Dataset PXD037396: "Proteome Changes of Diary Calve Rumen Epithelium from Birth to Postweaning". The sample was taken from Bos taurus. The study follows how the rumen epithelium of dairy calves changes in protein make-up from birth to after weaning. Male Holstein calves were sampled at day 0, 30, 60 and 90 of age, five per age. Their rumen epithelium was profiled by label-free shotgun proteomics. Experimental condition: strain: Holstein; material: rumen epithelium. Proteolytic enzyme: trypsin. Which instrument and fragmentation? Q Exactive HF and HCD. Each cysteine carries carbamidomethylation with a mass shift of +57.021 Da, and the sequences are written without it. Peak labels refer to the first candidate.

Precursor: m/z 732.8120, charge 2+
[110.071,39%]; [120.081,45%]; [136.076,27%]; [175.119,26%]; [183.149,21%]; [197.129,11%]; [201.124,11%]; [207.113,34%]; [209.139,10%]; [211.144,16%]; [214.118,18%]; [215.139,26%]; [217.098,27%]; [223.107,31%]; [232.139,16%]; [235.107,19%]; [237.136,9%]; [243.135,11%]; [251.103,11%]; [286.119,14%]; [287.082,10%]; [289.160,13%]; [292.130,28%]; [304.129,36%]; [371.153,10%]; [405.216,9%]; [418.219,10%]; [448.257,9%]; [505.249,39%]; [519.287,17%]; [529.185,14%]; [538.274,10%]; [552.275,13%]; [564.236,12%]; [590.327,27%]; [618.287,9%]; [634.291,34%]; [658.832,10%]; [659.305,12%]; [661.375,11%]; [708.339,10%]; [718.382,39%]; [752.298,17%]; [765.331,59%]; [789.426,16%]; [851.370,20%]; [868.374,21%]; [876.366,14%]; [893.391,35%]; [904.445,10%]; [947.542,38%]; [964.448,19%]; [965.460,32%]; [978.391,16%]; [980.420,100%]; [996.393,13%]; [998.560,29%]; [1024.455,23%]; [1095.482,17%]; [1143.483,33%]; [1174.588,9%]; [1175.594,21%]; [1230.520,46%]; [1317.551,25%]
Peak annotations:
- imm F, 120.08
- imm Y, 136.08
- y1, 175.12
- a2, 207.11
- b2-H2O, 217.10
- SY-CO internal, 223.11
- y2, 232.14
- b2, 235.11
- SY internal, 251.10
- b3-H2O, 304.13
- y3, 418.22
- y4, 505.25
- y5, 634.29
- y6, 765.33
- y7-NH3, 876.37
- y7, 893.39
- y8, 980.42
- y9, 1143.48
- y10, 1230.52
- y11, 1317.55
Call: FSSYSQMESWGR - 99%
PTMs: none
Molecular formula: C64H89N17O21S
Mass error: -3.1 ppm
Source protein: Plakophilin-1 (PKP1, Q28161)
Location: 118-129
Neutral mass: 1463.609 Da
Residues the ladder does not order: none